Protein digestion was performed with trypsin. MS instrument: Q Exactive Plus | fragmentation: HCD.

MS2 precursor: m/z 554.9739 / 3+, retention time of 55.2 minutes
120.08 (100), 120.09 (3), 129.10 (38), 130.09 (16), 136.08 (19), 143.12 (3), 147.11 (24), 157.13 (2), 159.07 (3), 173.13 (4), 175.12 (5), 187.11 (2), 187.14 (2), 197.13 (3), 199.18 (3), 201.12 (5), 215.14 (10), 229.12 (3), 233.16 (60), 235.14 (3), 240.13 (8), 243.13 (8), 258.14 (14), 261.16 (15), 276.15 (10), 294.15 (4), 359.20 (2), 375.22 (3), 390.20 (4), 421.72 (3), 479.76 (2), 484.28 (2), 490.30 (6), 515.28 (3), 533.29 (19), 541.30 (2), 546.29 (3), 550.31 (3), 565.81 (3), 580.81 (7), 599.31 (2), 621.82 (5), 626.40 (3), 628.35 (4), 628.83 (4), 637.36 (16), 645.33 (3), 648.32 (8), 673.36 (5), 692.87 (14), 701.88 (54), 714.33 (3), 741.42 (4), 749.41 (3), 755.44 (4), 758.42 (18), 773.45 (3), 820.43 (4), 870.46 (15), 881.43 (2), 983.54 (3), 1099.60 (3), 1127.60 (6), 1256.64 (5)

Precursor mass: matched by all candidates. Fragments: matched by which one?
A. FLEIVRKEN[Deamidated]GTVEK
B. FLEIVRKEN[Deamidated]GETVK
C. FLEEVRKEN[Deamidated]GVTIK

A, sequence FLEIVRKEN[Deamidated]GTVEK. Match counts for b and y ions: 12 for A, 10 for B and 6 for C.

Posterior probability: 99%
Labelled peaks:
- 147.11: y1
- 276.15: y2
- 375.22: y3
- 533.29: y5
- 648.32: y6
- 580.81: y10++
- 637.36: y11++
- 701.88: y12++
- 758.42: y13++
- 261.16: b2
- 390.20: b3
- 565.81: b9++
- 129.10: y1-H2O
- 130.09: y1-NH3
- 258.14: y2-H2O
- 515.28: y5-H2O
- 628.35: y11-H2O++
- 692.87: y12-H2O++
- 749.41: y13-H2O++
- 741.42: b6-NH3
- 233.16: a2
- 159.07: int. GT
- 173.13: int. TV-CO
- 201.12: int. TV
- 215.14: int. LE-CO
- 229.12: int. VE
- 243.13: int. LE
- 120.08: F immonium